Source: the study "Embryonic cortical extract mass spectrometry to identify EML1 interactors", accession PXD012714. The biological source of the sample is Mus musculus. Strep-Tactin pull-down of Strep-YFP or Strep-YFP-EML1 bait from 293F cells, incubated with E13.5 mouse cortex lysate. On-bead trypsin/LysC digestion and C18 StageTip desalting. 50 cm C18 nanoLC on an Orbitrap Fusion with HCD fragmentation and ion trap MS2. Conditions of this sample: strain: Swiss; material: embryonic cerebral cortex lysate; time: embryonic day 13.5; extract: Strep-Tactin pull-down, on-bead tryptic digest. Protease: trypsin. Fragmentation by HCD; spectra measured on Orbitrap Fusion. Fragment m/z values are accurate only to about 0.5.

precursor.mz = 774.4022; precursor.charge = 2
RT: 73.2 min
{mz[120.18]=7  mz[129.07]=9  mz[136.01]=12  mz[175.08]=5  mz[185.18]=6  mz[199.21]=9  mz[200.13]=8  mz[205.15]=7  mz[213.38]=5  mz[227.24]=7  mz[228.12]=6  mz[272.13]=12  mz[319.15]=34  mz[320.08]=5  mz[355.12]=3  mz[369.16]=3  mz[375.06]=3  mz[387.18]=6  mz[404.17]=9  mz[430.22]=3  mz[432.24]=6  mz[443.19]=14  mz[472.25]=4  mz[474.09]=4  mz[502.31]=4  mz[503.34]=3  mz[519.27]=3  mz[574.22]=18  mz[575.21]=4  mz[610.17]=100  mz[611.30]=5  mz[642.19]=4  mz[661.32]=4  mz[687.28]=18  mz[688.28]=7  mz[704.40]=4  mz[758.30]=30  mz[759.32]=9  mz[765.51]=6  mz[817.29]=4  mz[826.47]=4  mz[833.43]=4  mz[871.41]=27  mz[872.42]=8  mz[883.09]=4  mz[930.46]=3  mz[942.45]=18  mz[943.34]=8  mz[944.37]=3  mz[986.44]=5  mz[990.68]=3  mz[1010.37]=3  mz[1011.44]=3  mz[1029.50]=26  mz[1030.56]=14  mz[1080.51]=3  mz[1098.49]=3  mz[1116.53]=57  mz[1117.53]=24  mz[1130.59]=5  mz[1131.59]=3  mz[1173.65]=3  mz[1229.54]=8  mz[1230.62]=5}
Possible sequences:
* FGNLSSALAIMGNPR (0.99)
Formula: C67H110N20O20S | Cleavages seen: 12 of 14
Explained peaks: y1+ at 175.08, b2+ at 205.15, y2+ at 272.13, b3+ at 319.15, y3-NH3+ at 369.16, a4+ at 404.17, b4+ at 432.24, y4+ at 443.19, b5-NH3+ at 502.31, b5+ at 519.27, y5+ at 574.22, y5+ isotope at 575.21, y6+ at 687.28, y6+ isotope at 688.28, y7+ at 758.30, y7+ isotope at 759.32, precursor-H2O++ at 765.51, a9+ at 833.43, y8+ at 871.41, y8+ isotope at 872.42, y9+ at 942.45, y9+ isotope at 943.34, y10+ at 1029.50, y10+ isotope at 1030.56, y11-H2O+ at 1098.49, y11+ at 1116.53, y11+ isotope at 1117.53, y12+ at 1229.54, y12+ isotope at 1230.62